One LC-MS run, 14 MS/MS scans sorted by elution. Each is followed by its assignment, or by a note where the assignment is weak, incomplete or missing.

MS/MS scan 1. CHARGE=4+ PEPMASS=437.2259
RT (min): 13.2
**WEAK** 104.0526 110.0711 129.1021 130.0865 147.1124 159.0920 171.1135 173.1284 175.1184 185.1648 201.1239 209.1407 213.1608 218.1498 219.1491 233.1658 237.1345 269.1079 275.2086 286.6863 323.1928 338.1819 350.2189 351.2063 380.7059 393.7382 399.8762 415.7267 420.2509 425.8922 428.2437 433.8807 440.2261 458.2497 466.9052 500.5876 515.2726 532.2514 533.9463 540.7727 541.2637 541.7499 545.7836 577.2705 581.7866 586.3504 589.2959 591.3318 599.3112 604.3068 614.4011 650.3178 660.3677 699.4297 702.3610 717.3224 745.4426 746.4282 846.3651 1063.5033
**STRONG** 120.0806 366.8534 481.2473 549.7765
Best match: FVTVHVTGGRTEDEAK
Posterior probability: 0.90
Lower-ranked matches: none
Mods: none; Share of listed intensity explained: 23%; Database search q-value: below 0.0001
What each peak is: 147.1124 y1+ | 218.1498 y2+ | 1063.5033 y10+ | 532.2514 y10++ | 581.7866 y11++ | 650.3178 y12++ | 433.8807 y12+++ | 466.9052 y13+++ | 500.5876 y14+++ | 129.1021 y1-H2O+ | 130.0865 y1-NH3+ | 201.1239 y2-NH3+ | 219.1491 a2+ | 110.0711 immonium H | 120.0806 immonium F

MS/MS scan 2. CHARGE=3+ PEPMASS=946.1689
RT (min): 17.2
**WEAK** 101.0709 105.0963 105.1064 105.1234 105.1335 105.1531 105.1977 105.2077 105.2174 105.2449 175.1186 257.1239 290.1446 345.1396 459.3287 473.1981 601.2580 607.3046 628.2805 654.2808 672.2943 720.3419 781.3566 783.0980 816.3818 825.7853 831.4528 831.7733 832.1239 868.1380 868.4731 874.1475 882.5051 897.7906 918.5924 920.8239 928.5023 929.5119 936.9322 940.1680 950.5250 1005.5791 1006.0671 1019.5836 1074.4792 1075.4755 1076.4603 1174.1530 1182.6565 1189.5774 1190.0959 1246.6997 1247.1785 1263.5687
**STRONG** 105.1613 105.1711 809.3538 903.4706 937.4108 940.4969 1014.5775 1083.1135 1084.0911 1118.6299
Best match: SEQQQAHPTTTESELIAVRRDKLAK
Posterior probability: 0.90
Lower-ranked matches: none
Mods: none; Share of listed intensity explained: 50%; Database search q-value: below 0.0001
What each peak is: 459.3287 y4+ | 1014.5775 y18++ | 1083.1135 y19++ | 1118.6299 y20++ | 1182.6565 y21++ | 1246.6997 y22++ | 831.4528 y22+++ | 874.1475 y23+++ | 345.1396 b3+ | 473.1981 b4+ | 601.2580 b5+ | 672.2943 b6+ | 809.3538 b7+ | 1189.5774 b21++ | 1005.5791 y18-H2O++ | 1006.0671 y18-NH3++ | 1174.1530 y21-NH3++ | 654.2808 b6-H2O+ | 781.3566 a7+ | 940.1680 precursor-H2O+++ | 940.4969 precursor-NH3+++ | 257.1239 internal-QQ | 101.0709 immonium Q

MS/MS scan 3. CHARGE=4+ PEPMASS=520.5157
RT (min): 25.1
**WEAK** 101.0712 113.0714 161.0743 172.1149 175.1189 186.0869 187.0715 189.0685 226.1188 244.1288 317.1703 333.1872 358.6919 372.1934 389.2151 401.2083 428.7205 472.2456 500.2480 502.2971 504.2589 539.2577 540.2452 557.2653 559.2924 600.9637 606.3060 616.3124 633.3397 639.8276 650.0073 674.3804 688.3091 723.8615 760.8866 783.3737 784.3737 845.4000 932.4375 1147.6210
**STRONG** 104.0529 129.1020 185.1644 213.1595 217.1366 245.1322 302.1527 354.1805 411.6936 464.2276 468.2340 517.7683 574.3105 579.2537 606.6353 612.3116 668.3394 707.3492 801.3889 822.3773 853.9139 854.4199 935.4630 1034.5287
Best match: MIKGEGQGMLVLDKDMSAR
Posterior probability: 0.99
Lower-ranked matches: none
Mods: none; Share of listed intensity explained: 82%; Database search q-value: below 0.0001
What each peak is: 175.1189 y1+ | 333.1872 y3+ | 464.2276 y4+ | 579.2537 y5+ | 707.3492 y6+ | 354.1805 y6++ | 822.3773 y7+ | 411.6936 y7++ | 935.4630 y8+ | 468.2340 y8++ | 1034.5287 y9+ | 517.7683 y9++ | 1147.6210 y10+ | 574.3105 y10++ | 639.8276 y11++ | 668.3394 y12++ | 760.8866 y14++ | 853.9139 y16++ | 612.3116 y17+++ | 650.0073 y18+++ | 245.1322 b2+ | 559.2924 b5+ | 616.3124 b6+ | 801.3889 b8+ | 932.4375 b9+ | 723.8615 y13-NH3++ | 845.4000 y16-NH3++ | 783.3737 b8-H2O+ | 784.3737 b8-NH3+ | 217.1366 a2+ | 161.0743 internal-GM-CO | 185.1644 internal-LV-CO | 186.0869 internal-GQ | 187.0715 internal-GE | 189.0685 internal-GM | 213.1595 internal-LV | 244.1288 internal-DK | 302.1527 internal-GML | 101.0712 immonium Q | 104.0529 immonium M | 854.4199 y16++ iso1

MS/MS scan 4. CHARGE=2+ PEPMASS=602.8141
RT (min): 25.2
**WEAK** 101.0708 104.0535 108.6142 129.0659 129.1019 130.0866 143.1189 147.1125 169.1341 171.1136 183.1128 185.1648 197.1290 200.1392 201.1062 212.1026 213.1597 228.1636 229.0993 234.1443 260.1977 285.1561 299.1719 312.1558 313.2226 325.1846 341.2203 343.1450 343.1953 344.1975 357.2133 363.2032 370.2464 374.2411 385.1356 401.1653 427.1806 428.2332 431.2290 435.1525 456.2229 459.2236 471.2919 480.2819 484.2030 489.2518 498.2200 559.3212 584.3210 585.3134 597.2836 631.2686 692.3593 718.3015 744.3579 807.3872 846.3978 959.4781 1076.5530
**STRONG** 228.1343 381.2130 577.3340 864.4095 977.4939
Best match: GAVIGDDPVFSK
Posterior probability: 0.99
Lower-ranked matches: none
Mods: none; Share of listed intensity explained: 79%; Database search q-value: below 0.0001
What each peak is: 147.1125 y1+ | 234.1443 y2+ | 381.2130 y3+ | 480.2819 y4+ | 577.3340 y5+ | 692.3593 y6+ | 807.3872 y7+ | 864.4095 y8+ | 977.4939 y9+ | 489.2518 y9++ | 1076.5530 y10+ | 129.0659 b2+ | 228.1343 b3+ | 341.2203 b4+ | 129.1019 y1-H2O+ | 130.0866 y1-NH3+ | 363.2032 y3-H2O+ | 559.3212 y5-H2O+ | 846.3978 y8-H2O+ | 959.4781 y9-H2O+ | 101.0708 a2+ | 200.1392 a3+ | 313.2226 a4+ | 143.1189 internal-AV-CO | 169.1341 internal-PV-CO | 171.1136 internal-AV | 185.1648 internal-VI-CO | 197.1290 internal-PV | 213.1597 internal-VI | 312.1558 internal-DPV | 344.1975 internal-PVF | 385.1356 internal-GDDP | 401.1653 internal-IGDD | 427.1806 internal-DDPV | 431.2290 internal-PVFS | 459.2236 internal-DPVF

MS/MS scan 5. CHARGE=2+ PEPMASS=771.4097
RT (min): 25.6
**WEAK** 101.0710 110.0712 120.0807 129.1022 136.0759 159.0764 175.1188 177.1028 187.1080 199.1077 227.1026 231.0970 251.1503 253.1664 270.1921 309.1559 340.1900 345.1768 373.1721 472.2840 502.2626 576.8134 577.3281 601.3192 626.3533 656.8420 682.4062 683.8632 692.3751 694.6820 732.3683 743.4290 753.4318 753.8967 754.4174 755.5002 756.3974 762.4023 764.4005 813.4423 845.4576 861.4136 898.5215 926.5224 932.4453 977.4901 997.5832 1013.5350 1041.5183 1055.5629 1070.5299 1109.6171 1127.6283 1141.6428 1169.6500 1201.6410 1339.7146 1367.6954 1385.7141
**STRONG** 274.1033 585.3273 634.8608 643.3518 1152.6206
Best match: SADVPELMARPSLR
Posterior probability: 0.90
Lower-ranked matches: none
Mods: none; Share of listed intensity explained: 64%; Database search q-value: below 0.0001
What each peak is: 175.1188 y1+ | 472.2840 y4+ | 1169.6500 y10+ | 585.3273 y10++ | 634.8608 y11++ | 692.3751 y12++ | 159.0764 b2+ | 274.1033 b3+ | 373.1721 b4+ | 1070.5299 b10+ | 1367.6954 b13+ | 270.1921 y2-H2O+ | 682.4062 y6-NH3+ | 813.4423 y7-NH3+ | 926.5224 y8-NH3+ | 1055.5629 y9-NH3+ | 1152.6206 y10-NH3+ | 576.8134 y10-NH3++ | 626.3533 y11-NH3++ | 683.8632 y12-NH3++ | 345.1768 a4+ | 762.4023 precursor-H2O++ | 199.1077 internal-PE-CO | 227.1026 internal-PE

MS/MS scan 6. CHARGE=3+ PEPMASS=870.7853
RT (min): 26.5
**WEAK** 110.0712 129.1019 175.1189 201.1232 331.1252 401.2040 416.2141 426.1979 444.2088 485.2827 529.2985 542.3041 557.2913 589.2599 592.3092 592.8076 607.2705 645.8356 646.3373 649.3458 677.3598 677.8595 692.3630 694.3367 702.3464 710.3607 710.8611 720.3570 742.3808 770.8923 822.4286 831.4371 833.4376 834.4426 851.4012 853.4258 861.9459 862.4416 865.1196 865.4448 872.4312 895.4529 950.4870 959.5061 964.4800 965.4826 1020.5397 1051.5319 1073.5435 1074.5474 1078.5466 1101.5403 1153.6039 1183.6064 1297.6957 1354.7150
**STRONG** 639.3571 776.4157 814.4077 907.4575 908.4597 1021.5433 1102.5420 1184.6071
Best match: VVVRDGNWNIHELQQKPSGMFR
Posterior probability: 0.90
Lower-ranked matches: none
Mods: none; Share of listed intensity explained: 11%; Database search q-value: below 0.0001
What each peak is: 175.1189 y1+ | 694.3367 y6+ | 822.4286 y7+ | 950.4870 y8+ | 1078.5466 y9+ | 1153.6039 b10+ | 645.8356 b11++ | 710.3607 b12++ | 720.3570 y12-H2O++ | 110.0712 immonium H | 646.3373 b11++ iso1 | 710.8611 b12++ iso1
Further peaks fit a co-eluting peptide: ISGEGLYIMHPGPVNR [z=2] - 201.1232 b2+ | 444.2088 b5+ | 485.2827 y4+ | 542.3041 y5+ | 557.2913 b6+ | 639.3571 y6+ | 776.4157 y7+ | 833.4376 b8+ | 907.4575 y8+ | 964.4800 b9+ | 1020.5397 y9+ | 1101.5403 b10+ | 1183.6064 y10+

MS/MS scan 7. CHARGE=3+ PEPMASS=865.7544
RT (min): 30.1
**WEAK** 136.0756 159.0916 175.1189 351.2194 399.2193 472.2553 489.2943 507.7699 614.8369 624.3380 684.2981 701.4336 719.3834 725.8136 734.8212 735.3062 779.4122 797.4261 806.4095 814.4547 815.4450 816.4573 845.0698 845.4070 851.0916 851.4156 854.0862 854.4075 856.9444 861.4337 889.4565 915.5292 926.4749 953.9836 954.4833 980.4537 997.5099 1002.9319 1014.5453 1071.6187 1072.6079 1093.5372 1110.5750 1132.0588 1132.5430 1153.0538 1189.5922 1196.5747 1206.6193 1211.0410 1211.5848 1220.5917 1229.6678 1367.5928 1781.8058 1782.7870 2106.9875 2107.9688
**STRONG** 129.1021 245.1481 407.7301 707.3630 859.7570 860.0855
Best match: WSSDGREGYSIETLAEPLDRGTR
Posterior probability: 0.90
Lower-ranked matches: none
Mods: none; Share of listed intensity explained: 57%; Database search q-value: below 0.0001
What each peak is: 175.1189 y1+ | 489.2943 y4+ | 245.1481 y4++ | 814.4547 y7+ | 407.7301 y7++ | 472.2553 y8++ | 1014.5453 y9+ | 507.7699 y9++ | 614.8369 y11++ | 779.4122 y14++ | 889.4565 y16++ | 953.9836 y17++ | 1367.5928 b12+ | 684.2981 b12++ | 734.8212 b13++ | 1781.8058 b16+ | 2106.9875 b19+ | 797.4261 y7-NH3+ | 399.2193 y7-NH3++ | 926.4749 y8-NH3+ | 997.5099 y9-NH3+ | 1110.5750 y10-NH3+ | 1153.0538 y21-NH3++ | 1196.5747 y22-NH3++ | 725.8136 b13-H2O++ | 859.7570 precursor-H2O+++ | 860.0855 precursor-NH3+++ | 136.0756 immonium Y | 159.0916 immonium W | 954.4833 y17++ iso1

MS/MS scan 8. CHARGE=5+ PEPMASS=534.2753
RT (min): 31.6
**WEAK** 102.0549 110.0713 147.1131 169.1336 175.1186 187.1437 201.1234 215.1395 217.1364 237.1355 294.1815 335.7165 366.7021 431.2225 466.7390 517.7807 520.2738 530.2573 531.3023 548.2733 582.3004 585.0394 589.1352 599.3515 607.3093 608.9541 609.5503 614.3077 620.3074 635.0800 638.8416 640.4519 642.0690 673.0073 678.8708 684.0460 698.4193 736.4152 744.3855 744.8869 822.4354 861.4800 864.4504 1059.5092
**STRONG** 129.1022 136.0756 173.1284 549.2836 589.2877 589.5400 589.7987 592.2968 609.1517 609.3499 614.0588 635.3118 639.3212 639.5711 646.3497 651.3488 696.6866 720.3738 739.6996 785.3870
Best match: LTVHEALEELRHSGYAENACLRR
Posterior probability: 0.99
Lower-ranked matches: none
Mods: none; Share of listed intensity explained: 35%; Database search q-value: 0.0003
What each peak is: 175.1186 y1+ | 366.7021 y6++ | 431.2225 y7++ | 466.7390 y8++ | 548.2733 y9++ | 549.2836 y14+++ | 592.2968 y15+++ | 635.3118 y16+++ | 673.0073 y17+++ | 696.6866 y18+++ | 739.6996 y19+++ | 785.3870 y20+++ | 215.1395 b2+ | 651.3488 b6+ | 646.3497 b11++ | 187.1437 a2+ | 102.0549 immonium E | 110.0713 immonium H | 136.0756 immonium Y
Further peaks fit a co-eluting peptide: SIERLVYLEGIEKSPEFK [z=4] - 147.1131 y1+ | 201.1234 b2+ | 294.1815 y2+ | 520.2738 y4+ | 599.3515 b5+ | 607.3093 y5+ | 698.4193 b6+ | 861.4800 b7+ | 864.4504 y7+

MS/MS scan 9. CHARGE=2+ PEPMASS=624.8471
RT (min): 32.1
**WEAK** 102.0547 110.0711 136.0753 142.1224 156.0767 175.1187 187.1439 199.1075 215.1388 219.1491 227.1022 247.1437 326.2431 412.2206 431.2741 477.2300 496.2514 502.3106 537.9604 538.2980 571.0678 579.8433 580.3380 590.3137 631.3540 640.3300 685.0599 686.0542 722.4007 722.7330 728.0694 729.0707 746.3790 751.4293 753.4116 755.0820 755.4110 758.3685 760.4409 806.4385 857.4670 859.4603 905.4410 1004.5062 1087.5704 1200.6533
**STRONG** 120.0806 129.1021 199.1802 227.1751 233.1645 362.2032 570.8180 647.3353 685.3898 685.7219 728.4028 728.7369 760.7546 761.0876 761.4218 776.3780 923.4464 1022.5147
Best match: LIVFEGIDGTGK
Posterior probability: 0.99
Lower-ranked matches: none
Mods: none; Share of listed intensity explained: 46%; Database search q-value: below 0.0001
What each peak is: 362.2032 y4+ | 477.2300 y5+ | 590.3137 y6+ | 647.3353 y7+ | 776.3780 y8+ | 923.4464 y9+ | 1022.5147 y10+ | 227.1751 b2+ | 326.2431 b3+ | 129.1021 y1-H2O+ | 758.3685 y8-H2O+ | 905.4410 y9-H2O+ | 1004.5062 y10-H2O+ | 199.1802 a2+ | 219.1491 internal-VF-CO | 247.1437 internal-VF | 102.0547 immonium E | 120.0806 immonium F

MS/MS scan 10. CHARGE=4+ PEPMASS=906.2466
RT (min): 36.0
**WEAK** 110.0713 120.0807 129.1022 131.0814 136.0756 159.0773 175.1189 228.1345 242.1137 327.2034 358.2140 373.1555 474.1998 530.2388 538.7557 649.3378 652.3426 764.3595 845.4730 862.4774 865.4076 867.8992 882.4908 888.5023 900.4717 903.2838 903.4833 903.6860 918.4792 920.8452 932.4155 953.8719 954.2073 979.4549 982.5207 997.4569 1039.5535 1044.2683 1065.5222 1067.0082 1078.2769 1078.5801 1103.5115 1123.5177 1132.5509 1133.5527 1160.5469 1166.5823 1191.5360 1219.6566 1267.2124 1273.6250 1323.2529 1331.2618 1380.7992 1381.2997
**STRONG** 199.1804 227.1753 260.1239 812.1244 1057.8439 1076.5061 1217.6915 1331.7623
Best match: SATMTTGLVVQVPLFIKPGEKISVKTEDGSYLGR
Posterior probability: 0.90
Lower-ranked matches: none
Mods: none; Share of listed intensity explained: 43%; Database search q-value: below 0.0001
What each peak is: 175.1189 y1+ | 652.3426 y6+ | 997.4569 y9+ | 918.4792 y17++ | 982.5207 y18++ | 1217.6915 y22++ | 812.1244 y22+++ | 1267.2124 y23++ | 920.8452 y25+++ | 953.8719 y26+++ | 1044.2683 y29+++ | 159.0773 b2+ | 260.1239 b3+ | 979.4549 y9-H2O+ | 242.1137 b3-H2O+ | 373.1555 b4-H2O+ | 474.1998 b5-H2O+ | 131.0814 a2+ | 327.2034 internal-VVQ | 358.2140 internal-PLF | 120.0807 immonium F | 136.0756 immonium Y | 954.2073 y26+++ iso1
Further peaks fit a co-eluting peptide: LLLSNGEEYPHSGRIIFSDMAVDPNTDTIEMR [z=4] - 227.1753 b2+ | 649.3378 y5+ | 764.3595 y6+ | 865.4076 y7+ | 1076.5061 y9+ | 1191.5360 y10+

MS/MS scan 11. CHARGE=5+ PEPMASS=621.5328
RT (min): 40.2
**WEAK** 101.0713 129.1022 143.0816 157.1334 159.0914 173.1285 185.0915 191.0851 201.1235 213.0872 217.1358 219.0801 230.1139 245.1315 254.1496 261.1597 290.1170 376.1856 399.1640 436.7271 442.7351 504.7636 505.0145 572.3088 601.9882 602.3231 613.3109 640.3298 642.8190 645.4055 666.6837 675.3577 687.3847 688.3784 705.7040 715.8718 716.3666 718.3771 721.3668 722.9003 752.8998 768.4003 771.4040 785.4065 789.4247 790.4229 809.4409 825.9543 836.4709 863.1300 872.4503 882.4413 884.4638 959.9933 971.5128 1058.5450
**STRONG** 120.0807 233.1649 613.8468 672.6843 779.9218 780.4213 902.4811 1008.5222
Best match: FLDLTQATVVPDWLECDRDKLTGKIAR
Posterior probability: 0.99
Lower-ranked matches: none
Mods: none; Share of listed intensity explained: 54%; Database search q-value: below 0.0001
What each peak is: 645.4055 y6+ | 688.3784 y12++ | 752.8998 y13++ | 809.4409 y14++ | 902.4811 y15++ | 601.9882 y15+++ | 959.9933 y16++ | 640.3298 y16+++ | 1008.5222 y17++ | 672.6843 y17+++ | 705.7040 y18+++ | 872.4503 y23+++ | 261.1597 b2+ | 376.1856 b3+ | 718.3771 b6+ | 572.3088 b5-H2O+ | 771.4040 b7-H2O+ | 971.5128 b9-H2O+ | 233.1649 a2+ | 173.1285 internal-TV-CO | 185.0915 internal-PD-CO | 201.1235 internal-TV | 213.0872 internal-PD | 230.1139 internal-TQ | 399.1640 internal-PDW | 101.0713 immonium Q | 120.0807 immonium F | 159.0914 immonium W | 602.3231 y15+++ iso1

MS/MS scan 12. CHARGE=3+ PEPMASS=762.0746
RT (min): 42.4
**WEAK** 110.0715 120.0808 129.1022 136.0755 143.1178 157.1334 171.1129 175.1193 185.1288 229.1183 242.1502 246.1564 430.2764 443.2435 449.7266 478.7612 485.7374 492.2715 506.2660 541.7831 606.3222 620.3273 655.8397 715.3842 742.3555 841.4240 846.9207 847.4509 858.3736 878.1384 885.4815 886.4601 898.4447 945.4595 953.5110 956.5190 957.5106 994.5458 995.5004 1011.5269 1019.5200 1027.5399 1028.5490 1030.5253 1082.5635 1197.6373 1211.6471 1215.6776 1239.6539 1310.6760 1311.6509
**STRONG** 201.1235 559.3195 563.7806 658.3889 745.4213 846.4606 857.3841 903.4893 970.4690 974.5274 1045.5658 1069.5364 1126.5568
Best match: DIPDRMEIVGLAAGTSVEALAR
Posterior probability: 0.99
Lower-ranked matches: none
Mods: none; Share of listed intensity explained: 70%; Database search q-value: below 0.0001
What each peak is: 175.1193 y1+ | 246.1564 y2+ | 430.2764 y4+ | 559.3195 y5+ | 658.3889 y6+ | 745.4213 y7+ | 903.4893 y9+ | 974.5274 y10+ | 1045.5658 y11+ | 1215.6776 y13+ | 1028.5490 y20++ | 229.1183 b2+ | 857.3841 b7+ | 970.4690 b8+ | 485.7374 b8++ | 1069.5364 b9+ | 1126.5568 b10+ | 563.7806 b10++ | 620.3273 b11++ | 1310.6760 b12+ | 655.8397 b12++ | 885.4815 y9-H2O+ | 886.4601 y9-NH3+ | 443.2435 y9-H2O++ | 956.5190 y10-H2O+ | 478.7612 y10-H2O++ | 201.1235 a2+ | 143.1178 internal-GL-CO | 157.1334 internal-LA-CO | 171.1129 internal-GL | 185.1288 internal-LA | 242.1502 internal-GLA | 742.3555 internal-PDRMEI

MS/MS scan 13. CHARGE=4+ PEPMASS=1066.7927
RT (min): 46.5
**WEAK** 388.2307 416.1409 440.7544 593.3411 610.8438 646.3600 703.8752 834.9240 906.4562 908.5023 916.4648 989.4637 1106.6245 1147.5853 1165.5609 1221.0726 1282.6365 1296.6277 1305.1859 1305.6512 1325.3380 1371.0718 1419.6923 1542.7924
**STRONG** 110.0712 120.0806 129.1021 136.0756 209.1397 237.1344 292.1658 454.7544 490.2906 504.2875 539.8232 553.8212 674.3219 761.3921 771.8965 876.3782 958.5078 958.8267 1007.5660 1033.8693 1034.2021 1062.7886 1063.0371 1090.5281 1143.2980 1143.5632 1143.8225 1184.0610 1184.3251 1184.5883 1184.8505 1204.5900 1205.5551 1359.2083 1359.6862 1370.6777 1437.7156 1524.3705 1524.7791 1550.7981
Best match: YKQDSCDIVIPSGLHTVDIFVENMGRINFGGQIQGERK
Posterior probability: 0.60
Lower-ranked matches: none
What each peak is: 1204.5900 y21++ | 1033.8693 y28+++ | 292.1658 b2+ | 1165.5609 b10+ | 129.1021 y1-H2O+ | 1542.7924 y14-NH3+ | 771.8965 y14-NH3++ | 110.0712 immonium H | 120.0806 immonium F | 136.0756 immonium Y | 1034.2021 y28+++ iso1

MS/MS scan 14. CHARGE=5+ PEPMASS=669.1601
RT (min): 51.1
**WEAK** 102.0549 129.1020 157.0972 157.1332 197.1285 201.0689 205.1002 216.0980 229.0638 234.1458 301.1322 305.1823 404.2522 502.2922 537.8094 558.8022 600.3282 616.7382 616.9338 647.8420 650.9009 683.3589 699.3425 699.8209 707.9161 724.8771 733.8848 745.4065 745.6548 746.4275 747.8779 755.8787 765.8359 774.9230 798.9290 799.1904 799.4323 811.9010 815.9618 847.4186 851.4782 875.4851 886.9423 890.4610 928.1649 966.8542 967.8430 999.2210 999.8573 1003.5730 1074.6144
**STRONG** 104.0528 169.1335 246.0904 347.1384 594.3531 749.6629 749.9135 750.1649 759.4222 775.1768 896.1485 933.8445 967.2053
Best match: MNTPVLNDNLRAATEALCNLLAKEDKVVASK
Posterior probability: 0.99
Lower-ranked matches: none
Mods: none; Share of listed intensity explained: 52%; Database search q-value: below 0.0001
What each peak is: 234.1458 y2+ | 305.1823 y3+ | 404.2522 y4+ | 746.4275 y7+ | 875.4851 y8+ | 1003.5730 y9+ | 502.2922 y9++ | 1074.6144 y10+ | 537.8094 y10++ | 594.3531 y11++ | 650.9009 y12++ | 707.9161 y13++ | 759.4222 y14++ | 815.9618 y15++ | 851.4782 y16++ | 896.1485 y25+++ | 933.8445 y26+++ | 966.8542 y27+++ | 999.2210 y28+++ | 246.0904 b2+ | 347.1384 b3+ | 129.1020 y1-H2O+ | 229.0638 b2-NH3+ | 747.8779 b14-NH3++ | 811.9010 b15-H2O++ | 847.4186 b16-H2O++ | 169.1335 internal-PV-CO | 197.1285 internal-PV | 216.0980 internal-NT | 102.0549 immonium E | 104.0528 immonium M

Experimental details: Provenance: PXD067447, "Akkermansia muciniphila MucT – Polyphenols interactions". The sample was prepared from Akkermansia muciniphila ATCC BAA-835. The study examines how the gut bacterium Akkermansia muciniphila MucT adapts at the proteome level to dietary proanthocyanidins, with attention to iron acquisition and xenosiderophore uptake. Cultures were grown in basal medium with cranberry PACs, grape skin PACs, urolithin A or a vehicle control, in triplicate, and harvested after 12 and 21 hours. Sample conditions: strain: MucT (ATCC BAA-835); material: cells; medium: basal medium; treatment: vehicle control; time: 21 h. For digestion, trypsin was used. The fragmentation method was HCD, and the measurements were made on Orbitrap Exploris 480.